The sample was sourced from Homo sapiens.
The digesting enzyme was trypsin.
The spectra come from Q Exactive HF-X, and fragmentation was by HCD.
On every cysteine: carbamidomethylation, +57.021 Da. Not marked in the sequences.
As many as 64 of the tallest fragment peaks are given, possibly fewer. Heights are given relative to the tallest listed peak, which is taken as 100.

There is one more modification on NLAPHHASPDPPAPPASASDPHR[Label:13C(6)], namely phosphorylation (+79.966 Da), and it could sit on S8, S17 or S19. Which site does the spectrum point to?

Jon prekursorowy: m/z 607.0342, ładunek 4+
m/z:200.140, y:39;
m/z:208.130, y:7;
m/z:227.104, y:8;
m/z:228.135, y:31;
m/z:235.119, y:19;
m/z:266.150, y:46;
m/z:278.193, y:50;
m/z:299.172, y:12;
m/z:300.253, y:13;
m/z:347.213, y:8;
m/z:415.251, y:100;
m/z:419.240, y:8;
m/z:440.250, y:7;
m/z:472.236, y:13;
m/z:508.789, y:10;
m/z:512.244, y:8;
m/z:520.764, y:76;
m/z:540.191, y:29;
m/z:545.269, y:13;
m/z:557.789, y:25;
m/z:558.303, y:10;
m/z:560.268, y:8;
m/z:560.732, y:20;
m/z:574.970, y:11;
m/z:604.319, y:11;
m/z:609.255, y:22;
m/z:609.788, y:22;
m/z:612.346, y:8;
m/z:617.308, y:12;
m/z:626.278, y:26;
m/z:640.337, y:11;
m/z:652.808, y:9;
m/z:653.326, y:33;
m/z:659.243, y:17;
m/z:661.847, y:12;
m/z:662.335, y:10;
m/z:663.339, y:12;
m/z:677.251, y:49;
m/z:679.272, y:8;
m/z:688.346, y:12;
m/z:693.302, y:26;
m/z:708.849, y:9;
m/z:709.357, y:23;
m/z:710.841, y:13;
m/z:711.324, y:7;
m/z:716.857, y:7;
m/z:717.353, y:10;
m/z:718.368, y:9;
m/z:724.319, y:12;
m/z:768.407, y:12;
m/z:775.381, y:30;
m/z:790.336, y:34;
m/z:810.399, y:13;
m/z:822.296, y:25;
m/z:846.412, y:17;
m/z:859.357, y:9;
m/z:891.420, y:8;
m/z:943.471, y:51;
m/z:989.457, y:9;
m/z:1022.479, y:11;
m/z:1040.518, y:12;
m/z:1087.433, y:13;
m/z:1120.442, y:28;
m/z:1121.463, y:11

The modification is located at S8, i.e. NLAPHHAS[Phospho]PDPPAPPASASDPHR[Label:13C(6)]. Agreement with y10(2+) at 520.764, y7 at 775.381 and y9 at 943.471 is found for S8 but not for S17. What is seen for y10(2+) at 520.764, y7 at 775.381 and y9 at 943.471 fits S8 and does not fit S19.

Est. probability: 99%
What each peak is: 200.14 = a2 | 208.13 = y3(2+) | 228.14 = b2 | 235.12 = internal PH | 266.15 = internal PPA | 299.17 = b3 | 415.25 = y3 | 419.24 = internal LAPH | 472.24 = y9(2+) | 512.24 = y10-NH3(2+) | 520.76 = y10(2+) | 560.27 = b11-H3PO4(2+) | 560.73 = b10(2+) | 609.26 = b11(2+) | 617.31 = y5 | 653.33 = y13(2+) | 688.35 = y6 | 693.30 = b13(2+) | 710.84 = y14(2+) | 775.38 = y7 | 810.40 = b8-H3PO4 | 846.41 = y8 | 943.47 = y9 | 1022.48 = b10-H3PO4 | 1040.52 = y10 | 1120.44 = b10